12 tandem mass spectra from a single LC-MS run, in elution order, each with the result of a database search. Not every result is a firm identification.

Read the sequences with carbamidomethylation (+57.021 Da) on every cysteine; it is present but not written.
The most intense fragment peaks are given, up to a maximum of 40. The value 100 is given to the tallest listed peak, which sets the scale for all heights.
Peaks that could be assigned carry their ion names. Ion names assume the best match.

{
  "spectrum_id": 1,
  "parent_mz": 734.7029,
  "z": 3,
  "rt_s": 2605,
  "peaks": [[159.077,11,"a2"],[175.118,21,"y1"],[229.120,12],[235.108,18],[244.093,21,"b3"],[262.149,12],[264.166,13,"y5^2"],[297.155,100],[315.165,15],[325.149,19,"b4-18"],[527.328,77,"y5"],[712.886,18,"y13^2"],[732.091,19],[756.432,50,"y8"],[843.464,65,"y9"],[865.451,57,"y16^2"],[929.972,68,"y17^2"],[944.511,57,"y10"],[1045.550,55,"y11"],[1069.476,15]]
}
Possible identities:
- EGGVESAFHK[GG]TTSGATPAAIR selected as M+1: 0.99
Chemical formula: C93H149N29O33
Calculated mass: 2200.0873 Da
Explained intensity: 73%
Cleavages seen: 10 of 20

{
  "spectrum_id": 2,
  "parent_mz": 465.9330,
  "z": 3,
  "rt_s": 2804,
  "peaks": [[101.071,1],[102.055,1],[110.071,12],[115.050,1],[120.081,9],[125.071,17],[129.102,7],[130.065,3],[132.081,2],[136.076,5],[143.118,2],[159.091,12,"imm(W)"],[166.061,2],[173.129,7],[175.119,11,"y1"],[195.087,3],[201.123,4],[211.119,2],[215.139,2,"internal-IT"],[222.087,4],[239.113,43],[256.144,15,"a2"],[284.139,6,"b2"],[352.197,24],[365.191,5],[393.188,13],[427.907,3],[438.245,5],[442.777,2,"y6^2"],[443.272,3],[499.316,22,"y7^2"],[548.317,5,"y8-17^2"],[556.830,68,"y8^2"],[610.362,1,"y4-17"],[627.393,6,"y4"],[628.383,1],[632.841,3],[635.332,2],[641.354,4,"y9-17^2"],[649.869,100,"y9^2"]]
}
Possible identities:
- PWDITRPLK[GG]R: 0.99
Chemical formula: C63H102N20O16
Calculated mass: 1394.7783 Da
Explained intensity: 58%
Cleavages seen: 6 of 9

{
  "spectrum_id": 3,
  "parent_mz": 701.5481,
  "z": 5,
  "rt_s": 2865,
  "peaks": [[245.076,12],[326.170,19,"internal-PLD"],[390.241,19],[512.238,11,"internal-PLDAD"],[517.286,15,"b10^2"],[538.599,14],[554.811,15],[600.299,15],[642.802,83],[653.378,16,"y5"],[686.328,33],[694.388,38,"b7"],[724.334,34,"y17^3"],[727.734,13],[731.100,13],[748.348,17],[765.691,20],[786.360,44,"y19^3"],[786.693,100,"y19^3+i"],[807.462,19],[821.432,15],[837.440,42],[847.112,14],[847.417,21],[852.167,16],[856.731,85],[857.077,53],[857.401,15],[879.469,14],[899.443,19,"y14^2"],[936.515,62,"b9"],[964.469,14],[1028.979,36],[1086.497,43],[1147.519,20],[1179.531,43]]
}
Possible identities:
- VGSTVHLIEPLDADEEGQHAM[Oxidation]YQAK[GG]HLQQK selected as M+1: 0.80

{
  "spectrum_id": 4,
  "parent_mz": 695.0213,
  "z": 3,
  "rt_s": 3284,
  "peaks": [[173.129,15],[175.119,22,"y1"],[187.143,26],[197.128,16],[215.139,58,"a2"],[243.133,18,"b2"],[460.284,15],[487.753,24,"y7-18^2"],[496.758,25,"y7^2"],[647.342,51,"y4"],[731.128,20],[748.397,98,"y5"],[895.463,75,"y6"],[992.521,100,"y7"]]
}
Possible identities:
- ELESLKENFPFTTK[GG]ER selected as M+1: 0.90
Chemical formula: C92H144N24O31
Calculated mass: 2081.0429 Da
Explained intensity: 84%
Cleavages seen: 6 of 15

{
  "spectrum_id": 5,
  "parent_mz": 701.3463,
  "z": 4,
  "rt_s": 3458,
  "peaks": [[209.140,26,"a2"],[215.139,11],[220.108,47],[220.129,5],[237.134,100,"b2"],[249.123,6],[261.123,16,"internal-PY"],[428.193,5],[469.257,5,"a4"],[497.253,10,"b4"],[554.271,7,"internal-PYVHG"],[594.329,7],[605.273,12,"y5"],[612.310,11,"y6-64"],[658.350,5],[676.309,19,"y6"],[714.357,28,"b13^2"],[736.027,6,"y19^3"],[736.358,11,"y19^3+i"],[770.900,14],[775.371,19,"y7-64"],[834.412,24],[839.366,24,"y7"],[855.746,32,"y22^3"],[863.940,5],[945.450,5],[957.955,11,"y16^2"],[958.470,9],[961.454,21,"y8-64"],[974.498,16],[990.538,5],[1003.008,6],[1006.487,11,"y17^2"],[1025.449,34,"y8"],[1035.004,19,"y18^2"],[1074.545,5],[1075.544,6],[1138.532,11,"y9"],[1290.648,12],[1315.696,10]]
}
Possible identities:
- VHPYVHGPPQDLSVHLWYAGPM[Oxidation]ER selected as M+1: 0.98
Chemical formula: C129H185N35O34S
Calculated mass: 2800.3544 Da
Explained intensity: 68%
Cleavages seen: 12 of 23

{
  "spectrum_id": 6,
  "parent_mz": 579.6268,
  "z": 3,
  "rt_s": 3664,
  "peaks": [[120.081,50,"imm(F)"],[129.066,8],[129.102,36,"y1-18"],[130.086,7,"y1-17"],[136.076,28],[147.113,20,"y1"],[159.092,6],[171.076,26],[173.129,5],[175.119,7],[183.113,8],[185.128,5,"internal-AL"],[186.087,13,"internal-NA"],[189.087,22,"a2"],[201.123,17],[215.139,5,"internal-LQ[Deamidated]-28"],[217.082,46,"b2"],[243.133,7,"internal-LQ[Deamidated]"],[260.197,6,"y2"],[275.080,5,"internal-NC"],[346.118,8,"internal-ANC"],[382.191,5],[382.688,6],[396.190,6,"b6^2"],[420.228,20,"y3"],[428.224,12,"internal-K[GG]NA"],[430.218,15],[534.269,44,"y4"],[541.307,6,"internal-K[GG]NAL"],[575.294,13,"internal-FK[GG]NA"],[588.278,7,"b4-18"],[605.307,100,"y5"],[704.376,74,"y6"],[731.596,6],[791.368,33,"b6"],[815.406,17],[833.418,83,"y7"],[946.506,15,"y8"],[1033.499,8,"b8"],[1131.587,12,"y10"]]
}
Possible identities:
- TDFK[GG]NALQ[Deamidated]VANCLK: 0.90
Chemical formula: C74H121N21O25S
Calculated mass: 1735.8563 Da
Explained intensity: 81%
Cleavages seen: 10 of 13

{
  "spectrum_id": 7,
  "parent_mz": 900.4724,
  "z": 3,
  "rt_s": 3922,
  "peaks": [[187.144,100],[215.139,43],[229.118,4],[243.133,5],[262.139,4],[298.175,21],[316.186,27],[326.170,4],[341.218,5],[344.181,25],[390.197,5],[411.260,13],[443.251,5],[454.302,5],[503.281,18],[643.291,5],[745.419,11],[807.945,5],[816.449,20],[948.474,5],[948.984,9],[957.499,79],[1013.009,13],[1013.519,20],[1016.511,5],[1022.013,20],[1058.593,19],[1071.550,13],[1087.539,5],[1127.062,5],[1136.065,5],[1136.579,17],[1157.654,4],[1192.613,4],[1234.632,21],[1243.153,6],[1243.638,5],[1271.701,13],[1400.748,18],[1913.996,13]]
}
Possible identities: not identified

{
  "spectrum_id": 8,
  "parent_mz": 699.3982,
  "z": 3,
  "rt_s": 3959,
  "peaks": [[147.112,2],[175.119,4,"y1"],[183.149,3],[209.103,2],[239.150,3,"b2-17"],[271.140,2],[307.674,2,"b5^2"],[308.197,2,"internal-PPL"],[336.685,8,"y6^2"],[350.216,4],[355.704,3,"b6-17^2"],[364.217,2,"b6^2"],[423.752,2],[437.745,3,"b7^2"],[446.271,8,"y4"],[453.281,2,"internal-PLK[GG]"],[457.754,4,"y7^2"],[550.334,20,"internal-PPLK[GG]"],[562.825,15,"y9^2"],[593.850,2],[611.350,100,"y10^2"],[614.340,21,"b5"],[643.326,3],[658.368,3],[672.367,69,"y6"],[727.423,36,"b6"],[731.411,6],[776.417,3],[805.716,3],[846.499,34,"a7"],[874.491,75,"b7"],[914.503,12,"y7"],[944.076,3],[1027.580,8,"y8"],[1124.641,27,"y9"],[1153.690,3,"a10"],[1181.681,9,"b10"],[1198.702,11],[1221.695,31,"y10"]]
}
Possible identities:
- VRFPNLFPPLK[GG]PETVAR selected as M+1: 0.99
Chemical formula: C98H155N27O24
Calculated mass: 2094.1738 Da
Explained intensity: 91%
Cleavages seen: 9 of 16

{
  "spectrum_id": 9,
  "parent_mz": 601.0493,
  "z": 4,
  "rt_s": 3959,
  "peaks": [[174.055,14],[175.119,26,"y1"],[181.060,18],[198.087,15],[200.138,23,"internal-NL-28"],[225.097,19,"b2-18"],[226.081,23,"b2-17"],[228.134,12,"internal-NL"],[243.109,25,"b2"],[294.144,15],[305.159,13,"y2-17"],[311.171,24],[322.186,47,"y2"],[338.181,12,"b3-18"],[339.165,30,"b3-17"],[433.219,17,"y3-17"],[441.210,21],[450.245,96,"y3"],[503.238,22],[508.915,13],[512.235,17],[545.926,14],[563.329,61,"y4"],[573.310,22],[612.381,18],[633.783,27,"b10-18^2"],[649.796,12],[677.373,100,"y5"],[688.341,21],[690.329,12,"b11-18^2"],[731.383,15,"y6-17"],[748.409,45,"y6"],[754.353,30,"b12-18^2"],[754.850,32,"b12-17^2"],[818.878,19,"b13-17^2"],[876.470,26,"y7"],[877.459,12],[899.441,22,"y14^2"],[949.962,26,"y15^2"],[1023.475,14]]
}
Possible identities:
- QNLFTTW[Dioxidation]SHHLQQANIQFR: 0.80

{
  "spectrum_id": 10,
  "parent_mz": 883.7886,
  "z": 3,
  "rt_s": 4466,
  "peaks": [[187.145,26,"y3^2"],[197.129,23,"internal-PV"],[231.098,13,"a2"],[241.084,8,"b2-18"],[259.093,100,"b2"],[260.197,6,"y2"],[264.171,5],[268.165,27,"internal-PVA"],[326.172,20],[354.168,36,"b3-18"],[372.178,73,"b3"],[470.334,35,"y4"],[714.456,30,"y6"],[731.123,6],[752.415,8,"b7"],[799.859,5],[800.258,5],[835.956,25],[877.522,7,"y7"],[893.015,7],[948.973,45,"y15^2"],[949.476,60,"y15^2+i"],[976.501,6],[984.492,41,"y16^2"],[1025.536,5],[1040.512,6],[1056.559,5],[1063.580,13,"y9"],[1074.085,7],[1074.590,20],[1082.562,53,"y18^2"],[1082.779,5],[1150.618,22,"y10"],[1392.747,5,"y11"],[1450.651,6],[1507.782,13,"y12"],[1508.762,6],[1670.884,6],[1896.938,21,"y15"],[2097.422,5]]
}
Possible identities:
- EEIIPVAPEYDK[GG]SGEYPFPLIK selected as M+1: 0.99
Chemical formula: C124H186N26O38
Calculated mass: 2647.3421 Da
Explained intensity: 81%
Cleavages seen: 14 of 21

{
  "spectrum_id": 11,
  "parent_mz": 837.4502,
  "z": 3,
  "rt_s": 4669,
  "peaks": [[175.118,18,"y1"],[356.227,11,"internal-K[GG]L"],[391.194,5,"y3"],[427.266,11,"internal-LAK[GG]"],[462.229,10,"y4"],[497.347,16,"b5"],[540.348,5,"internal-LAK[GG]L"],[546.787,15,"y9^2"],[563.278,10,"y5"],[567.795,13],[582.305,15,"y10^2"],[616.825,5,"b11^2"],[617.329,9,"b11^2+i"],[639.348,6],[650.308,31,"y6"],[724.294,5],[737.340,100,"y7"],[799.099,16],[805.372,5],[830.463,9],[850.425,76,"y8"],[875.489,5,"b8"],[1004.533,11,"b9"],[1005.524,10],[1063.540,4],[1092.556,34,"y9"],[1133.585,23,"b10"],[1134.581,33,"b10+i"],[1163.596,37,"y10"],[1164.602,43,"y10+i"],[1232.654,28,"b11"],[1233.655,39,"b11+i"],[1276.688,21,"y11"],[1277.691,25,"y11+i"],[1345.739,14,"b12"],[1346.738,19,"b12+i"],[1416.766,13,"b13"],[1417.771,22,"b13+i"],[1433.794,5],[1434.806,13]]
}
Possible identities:
- KLAALSQYEEVLAK[GG]LSSTATDR selected as M+2: 0.99
Chemical formula: C108H182N30O38
Calculated mass: 2507.3231 Da
Explained intensity: 89%
Cleavages seen: 14 of 21

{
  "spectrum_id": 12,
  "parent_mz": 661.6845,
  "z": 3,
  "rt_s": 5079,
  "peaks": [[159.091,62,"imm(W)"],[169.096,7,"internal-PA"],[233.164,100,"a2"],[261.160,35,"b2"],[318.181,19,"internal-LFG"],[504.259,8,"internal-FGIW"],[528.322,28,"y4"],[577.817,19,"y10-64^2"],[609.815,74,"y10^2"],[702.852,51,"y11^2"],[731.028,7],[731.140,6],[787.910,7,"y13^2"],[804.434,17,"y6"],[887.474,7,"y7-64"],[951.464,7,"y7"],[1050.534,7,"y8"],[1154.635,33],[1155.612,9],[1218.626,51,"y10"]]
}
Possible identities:
- FLFGIWPAVM[Oxidation]FEPQRK selected as M+1: 0.99
Chemical formula: C97H140N22O21S
Calculated mass: 1981.0284 Da
Explained intensity: 90%
Cleavages seen: 8 of 15

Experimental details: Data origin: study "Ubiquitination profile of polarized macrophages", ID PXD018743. Taxonomy: Mus musculus. Urea lysis, DTT reduction, iodoacetamide alkylation, trypsin digestion, C18 desalting, K-ε-GG antibody enrichment (PTMScan); nanoLC on 30 cm C18 column, Q Exactive Plus data-dependent top 10, positive mode. Cleaved with trypsin. Dissociation method: HCD.